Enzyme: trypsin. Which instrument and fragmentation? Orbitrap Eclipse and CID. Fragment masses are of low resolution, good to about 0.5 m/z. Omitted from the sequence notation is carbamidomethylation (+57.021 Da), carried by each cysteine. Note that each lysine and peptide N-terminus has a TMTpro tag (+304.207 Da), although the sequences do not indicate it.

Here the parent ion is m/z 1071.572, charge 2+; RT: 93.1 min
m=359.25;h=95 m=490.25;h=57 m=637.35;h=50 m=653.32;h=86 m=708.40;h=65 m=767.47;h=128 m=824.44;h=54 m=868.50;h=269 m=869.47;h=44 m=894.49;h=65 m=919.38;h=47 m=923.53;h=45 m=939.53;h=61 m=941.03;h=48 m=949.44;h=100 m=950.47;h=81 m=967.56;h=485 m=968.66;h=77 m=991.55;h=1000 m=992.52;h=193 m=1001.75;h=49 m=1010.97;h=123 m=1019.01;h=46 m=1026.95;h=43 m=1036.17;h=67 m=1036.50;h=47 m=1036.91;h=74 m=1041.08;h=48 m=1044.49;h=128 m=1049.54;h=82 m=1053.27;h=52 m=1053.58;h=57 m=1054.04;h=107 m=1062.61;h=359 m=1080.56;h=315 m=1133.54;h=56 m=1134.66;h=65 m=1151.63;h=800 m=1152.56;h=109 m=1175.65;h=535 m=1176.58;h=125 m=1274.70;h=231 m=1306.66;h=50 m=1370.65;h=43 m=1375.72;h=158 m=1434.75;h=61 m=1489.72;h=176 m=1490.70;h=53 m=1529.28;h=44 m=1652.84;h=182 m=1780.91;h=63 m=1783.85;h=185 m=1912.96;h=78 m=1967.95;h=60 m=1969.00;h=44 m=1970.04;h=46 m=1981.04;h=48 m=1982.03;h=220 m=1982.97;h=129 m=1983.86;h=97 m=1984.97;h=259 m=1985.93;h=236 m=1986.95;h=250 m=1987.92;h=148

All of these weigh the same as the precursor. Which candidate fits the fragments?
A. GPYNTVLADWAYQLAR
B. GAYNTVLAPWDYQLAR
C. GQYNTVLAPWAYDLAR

It's C: GQYNTVLAPWAYDLAR.

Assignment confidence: 99%
Peaks accounted for: 359.25: y3; 637.35: y5; 708.40: y6; 894.49: y7; 991.55: y8; 1175.65: y10; 1274.70: y11; 1375.72: y12; 1489.72: y13; 1652.84: y14; 1780.91: y15; 490.25: b2; 653.32: b3; 767.47: b4; 868.50: b5; 967.56: b6; 1080.56: b7; 1151.63: b8; 1434.75: b10; 1783.85: b13; 1967.95: b15; 1044.49: y9-H2O; 949.44: b6-H2O; 1133.54: b8-H2O; 1134.66: b8-NH3; 939.53: a6; 869.47: b5 M+1; 968.66: b6 M+1; 992.52: y8 M+1; 1152.56: b8 M+1; 1176.58: y10 M+1; 1490.70: y13 M+1; 1969.00: b15 M+1